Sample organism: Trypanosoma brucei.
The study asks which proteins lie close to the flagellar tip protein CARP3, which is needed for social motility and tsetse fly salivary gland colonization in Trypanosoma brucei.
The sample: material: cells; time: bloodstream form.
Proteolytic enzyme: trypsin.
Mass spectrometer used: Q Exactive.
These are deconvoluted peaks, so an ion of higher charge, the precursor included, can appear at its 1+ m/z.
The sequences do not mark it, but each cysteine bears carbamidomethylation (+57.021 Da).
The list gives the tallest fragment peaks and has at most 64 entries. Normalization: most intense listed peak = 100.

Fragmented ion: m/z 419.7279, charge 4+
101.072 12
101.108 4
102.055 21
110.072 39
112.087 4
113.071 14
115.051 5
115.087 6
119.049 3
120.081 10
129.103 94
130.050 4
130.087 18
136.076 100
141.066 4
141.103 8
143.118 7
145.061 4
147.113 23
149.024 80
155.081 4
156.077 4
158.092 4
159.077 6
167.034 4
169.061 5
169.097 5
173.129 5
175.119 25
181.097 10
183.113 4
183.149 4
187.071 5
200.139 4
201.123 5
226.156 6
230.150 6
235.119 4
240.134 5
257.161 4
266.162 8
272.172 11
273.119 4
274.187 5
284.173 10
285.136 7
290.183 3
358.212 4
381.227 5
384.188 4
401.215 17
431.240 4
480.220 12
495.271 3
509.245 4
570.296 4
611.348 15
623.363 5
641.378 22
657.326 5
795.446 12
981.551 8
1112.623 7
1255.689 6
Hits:
#1 KQSGYGGQTKPIFHK | near certain, 99%
Mods: none
Molecular formula: C76H118N22O21
Bonds covered: 7 of 14
Taxon: Trypanosoma brucei
Precursor neutral mass: 1674.882 Da
Order not shown by the fragments: K1-Q2, S3-G4, G6-K10, P11-I12
Explained peaks: Imm-Y at 136.08 | y1-H2O at 129.10 | Imm-H at 110.07 | y1 at 147.11 | y5 at 641.38 | y1-NH3 at 130.09 | b4 at 401.22 | Imm-Q at 101.07 | y2 at 284.17 | b2-H2O²⁺ at 120.08 | y2-H2O at 266.16 | y8-NH3 at 981.55 | y10 at 1112.62 | b2-NH3 at 240.13 | y3 at 431.24 | QSG internal at 273.12 | QTK internal at 358.21 | b2 at 257.16 | b4-NH3 at 384.19 | a1 at 101.11 | PIFH internal at 495.27